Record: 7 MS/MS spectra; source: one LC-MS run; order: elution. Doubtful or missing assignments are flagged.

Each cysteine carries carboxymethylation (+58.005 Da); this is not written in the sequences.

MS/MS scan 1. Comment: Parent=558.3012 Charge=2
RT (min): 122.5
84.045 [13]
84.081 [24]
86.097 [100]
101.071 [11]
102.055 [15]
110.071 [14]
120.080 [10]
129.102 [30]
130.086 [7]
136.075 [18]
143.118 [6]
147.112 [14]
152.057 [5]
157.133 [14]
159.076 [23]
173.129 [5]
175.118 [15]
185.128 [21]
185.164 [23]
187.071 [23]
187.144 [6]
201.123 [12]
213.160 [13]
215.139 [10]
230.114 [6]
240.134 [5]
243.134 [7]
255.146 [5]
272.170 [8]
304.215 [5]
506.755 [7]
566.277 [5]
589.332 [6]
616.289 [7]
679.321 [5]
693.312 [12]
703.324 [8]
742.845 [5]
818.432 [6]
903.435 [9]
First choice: VLSISPDEQK, probability 90%
Modifications: none; Molecular formula: C48H82N12O18; Calculated mass: 1114.5870 Da; Error: +0.8 ppm
Peak assignments: 86.10 [imm L/I] | 129.10 [y1-H2O] | 84.08 [imm K-NH3] | 185.16 [a2] | 102.06 [imm E] | 147.11 [y1] | 84.05 [imm E-H2O] | 213.16 [b2] | 101.07 [imm Q] | 903.44 [y8] | 703.32 [y6] | 130.09 [y1-NH3] | 616.29 [y5]

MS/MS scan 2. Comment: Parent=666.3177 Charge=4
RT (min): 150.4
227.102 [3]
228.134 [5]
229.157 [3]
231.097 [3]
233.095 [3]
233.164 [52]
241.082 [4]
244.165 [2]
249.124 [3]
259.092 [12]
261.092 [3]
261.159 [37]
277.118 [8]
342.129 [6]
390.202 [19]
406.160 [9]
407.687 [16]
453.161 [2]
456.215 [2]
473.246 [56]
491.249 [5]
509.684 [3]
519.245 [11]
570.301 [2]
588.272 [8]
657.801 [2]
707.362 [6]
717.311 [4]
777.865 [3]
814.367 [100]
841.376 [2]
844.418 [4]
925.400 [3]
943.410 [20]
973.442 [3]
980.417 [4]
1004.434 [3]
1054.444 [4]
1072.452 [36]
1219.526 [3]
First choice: AAEAPAAPAESAAPAAGEEPSKEEGEPK, probability 60%
Peak assignments: 777.87 [y15^2] | 244.17 [y2]

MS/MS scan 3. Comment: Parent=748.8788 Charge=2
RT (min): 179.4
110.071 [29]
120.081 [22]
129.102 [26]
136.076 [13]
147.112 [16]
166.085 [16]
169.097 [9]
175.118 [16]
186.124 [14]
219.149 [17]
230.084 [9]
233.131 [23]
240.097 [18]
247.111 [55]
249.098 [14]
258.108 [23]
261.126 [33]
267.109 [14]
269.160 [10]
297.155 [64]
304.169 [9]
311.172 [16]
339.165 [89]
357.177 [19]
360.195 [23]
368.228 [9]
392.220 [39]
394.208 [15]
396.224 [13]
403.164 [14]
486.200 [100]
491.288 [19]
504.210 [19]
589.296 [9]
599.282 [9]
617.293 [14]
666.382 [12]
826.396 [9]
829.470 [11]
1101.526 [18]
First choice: FVGFISQHYSPSK, probability 50%
Peak assignments: 110.07 [imm H] | 129.10 [y1-H2O] | 120.08 [imm F] | 219.15 [a2] | 147.11 [y1] | 617.29 [y11-NH3^2] | 136.08 [imm Y] | 304.17 [b3]

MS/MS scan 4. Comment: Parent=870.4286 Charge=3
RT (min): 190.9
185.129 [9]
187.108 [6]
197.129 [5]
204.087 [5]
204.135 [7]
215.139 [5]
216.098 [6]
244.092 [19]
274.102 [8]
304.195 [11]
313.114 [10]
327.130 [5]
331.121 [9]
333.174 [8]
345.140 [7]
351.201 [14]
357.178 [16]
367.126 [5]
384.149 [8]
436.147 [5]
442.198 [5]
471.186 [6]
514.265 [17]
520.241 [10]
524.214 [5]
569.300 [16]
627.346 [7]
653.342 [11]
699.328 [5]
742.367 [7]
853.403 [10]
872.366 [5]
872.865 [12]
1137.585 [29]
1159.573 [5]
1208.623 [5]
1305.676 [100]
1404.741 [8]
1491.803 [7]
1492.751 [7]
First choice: GDASASATAGDTLSVPAPAVQHEESLK, probability 90%
Modifications: none; Molecular formula: C109H177N31O43; Calculated mass: 2608.2617 Da; Error: +0.9 ppm
Peak assignments: 1305.68 [y12] | 1137.59 [y10] | 244.09 [b3] | 569.30 [y10^2] | 653.34 [y12^2] | 313.11 [b4-H2O] | 853.40 [y7-NH3] | 331.12 [b4] | 384.15 [b5-H2O] | 1404.74 [y13] | 274.10 [internal-DAS] | 742.37 [y6] | 345.14 [internal-DASA] | 187.11 [internal-SV] | 471.19 [b6-H2O] | 216.10 [a3] | 215.14 [internal-TL] | 197.13 [internal-VP] | 1208.62 [y11]

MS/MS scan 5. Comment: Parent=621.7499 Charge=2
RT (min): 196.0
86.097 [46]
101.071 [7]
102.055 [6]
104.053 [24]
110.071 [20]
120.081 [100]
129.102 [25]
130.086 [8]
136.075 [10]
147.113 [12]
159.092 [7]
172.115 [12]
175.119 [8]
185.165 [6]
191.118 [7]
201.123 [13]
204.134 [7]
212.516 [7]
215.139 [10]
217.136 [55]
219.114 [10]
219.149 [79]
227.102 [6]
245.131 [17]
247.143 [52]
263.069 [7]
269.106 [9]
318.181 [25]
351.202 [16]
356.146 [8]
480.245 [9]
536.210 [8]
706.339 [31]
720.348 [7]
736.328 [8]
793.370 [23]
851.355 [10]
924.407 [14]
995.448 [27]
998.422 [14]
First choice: M[Oxidation]DCVWSNWK, probability 90%
Modifications: oxidation on M1; Molecular formula: C54H75N13O17S2; Calculated mass: 1241.4845 Da; Error: +0.6 ppm
Peak assignments: 129.10 [y1-H2O] | 104.05 [imm M] | 147.11 [y1] | 130.09 [y1-NH3] | 263.07 [b2] | 159.09 [imm W] | 720.35 [y5]

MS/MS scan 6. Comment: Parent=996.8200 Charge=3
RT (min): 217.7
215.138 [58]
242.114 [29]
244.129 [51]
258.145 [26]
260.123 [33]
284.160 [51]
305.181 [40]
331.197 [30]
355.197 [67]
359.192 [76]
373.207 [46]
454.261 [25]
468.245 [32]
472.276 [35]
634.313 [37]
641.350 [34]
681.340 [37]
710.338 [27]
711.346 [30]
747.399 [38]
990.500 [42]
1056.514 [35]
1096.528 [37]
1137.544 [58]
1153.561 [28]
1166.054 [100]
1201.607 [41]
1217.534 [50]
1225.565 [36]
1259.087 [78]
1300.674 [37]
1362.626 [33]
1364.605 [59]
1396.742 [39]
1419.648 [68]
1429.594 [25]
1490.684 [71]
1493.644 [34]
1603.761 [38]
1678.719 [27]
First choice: ITSAVWGPLGECIIAGHESGELNQYSAK, probability 99%
Modifications: only the fixed ones; Molecular formula: C131H202N34O44S; Calculated mass: 2987.4335 Da; Error: +1.6 ppm
Peak assignments: 1166.05 [y22^2] | 1259.09 [y23^2] | 359.19 [internal-TSAV] | 1490.68 [y14] | 1419.65 [y13] | 355.20 [b4-H2O] | 1137.54 [y21^2] | 215.14 [b2] | 284.16 [b3-H2O] | 373.21 [b4] | 305.18 [y3] | 1603.76 [y15] | 1096.53 [y10] | 1225.57 [y11] | 472.28 [b5] | 260.12 [internal-TSA] | 1362.63 [y12] | 468.25 [y4] | 242.11 [internal-TSA-H2O] | 710.34 [y6] | 258.15 [internal-SAV] | 454.26 [b5-H2O]

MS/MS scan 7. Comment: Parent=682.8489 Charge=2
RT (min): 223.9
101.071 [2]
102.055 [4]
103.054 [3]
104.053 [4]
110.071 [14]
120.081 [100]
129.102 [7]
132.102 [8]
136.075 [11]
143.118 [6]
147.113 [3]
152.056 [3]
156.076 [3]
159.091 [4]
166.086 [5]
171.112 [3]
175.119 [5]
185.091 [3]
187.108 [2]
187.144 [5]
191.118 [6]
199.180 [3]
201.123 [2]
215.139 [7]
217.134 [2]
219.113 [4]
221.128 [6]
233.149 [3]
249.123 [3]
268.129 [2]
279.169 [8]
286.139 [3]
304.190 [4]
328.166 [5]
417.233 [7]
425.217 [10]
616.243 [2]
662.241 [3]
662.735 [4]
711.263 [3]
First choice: AFEDMLQLIER, probability 45%; or AVDEGAEARYRK, probability 5%
Peak assignments for the first candidate: 120.08 [imm F] | 191.12 [a2] | 175.12 [y1] | 102.06 [imm E] | 219.11 [b2] | 104.05 [imm M] | 101.07 [imm Q]

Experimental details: Species listed for the study: Callithrix jacchus and Mus musculus. The study tracks how the protein composition of the postsynaptic density changes during brain development in mice (2 to 12 weeks) and common marmosets (0 to 24 months) using label-free proteomics of purified postsynaptic density fractions. This dataset holds a single marmoset brain run, so it supports no within-dataset comparison. Conditions of this sample: health: normal; time: adult; extract: postsynaptic density fraction. Digestion: trypsin. Precursors were fragmented using HCD; instrument: Q Exactive HF-X.